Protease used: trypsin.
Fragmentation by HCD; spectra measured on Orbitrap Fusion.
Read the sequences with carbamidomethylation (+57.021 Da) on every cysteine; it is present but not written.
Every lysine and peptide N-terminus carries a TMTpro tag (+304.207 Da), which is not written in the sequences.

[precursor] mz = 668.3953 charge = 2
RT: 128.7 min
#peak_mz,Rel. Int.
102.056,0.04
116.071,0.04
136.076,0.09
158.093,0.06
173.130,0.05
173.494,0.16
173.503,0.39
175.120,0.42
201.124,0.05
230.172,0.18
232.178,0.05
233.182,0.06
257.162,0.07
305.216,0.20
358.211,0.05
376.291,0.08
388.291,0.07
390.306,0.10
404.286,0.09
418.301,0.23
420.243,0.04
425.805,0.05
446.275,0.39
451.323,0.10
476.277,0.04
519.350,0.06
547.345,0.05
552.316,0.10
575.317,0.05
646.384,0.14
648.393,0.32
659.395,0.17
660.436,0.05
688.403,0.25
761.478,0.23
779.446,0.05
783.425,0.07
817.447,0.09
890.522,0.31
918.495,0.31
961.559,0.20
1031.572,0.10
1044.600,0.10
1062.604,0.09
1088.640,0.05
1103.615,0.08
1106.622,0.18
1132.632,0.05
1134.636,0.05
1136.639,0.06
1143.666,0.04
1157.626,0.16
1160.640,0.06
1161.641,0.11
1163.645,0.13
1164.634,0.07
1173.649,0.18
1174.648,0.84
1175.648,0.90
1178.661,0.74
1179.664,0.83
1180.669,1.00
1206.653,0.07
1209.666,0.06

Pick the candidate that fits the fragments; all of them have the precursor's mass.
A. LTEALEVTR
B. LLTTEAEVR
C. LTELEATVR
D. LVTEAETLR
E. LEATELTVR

C (LTELEATVR). The number of matched b and y ions is 8 for A, 4 for B, 13 for C, 3 for D and 6 for E.

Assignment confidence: confident, 99%
Marked peaks: imm E at 102.056, y1-NH3 at 158.093, y1 at 175.120, y2-NH3 at 257.162, tag ion at 305.216, y3-NH3 at 358.211, a1 at 390.306, b1 at 418.301, y4 at 446.275, b2 at 519.350, y5 at 575.317, b3 at 648.393, prec-H2O++ at 659.395, y6 at 688.403, b4 at 761.478, y7 at 817.447, b5 at 890.522, y8 at 918.495, b6 at 961.559, b7-H2O at 1044.600, b7 at 1062.604, b8-H2O at 1143.666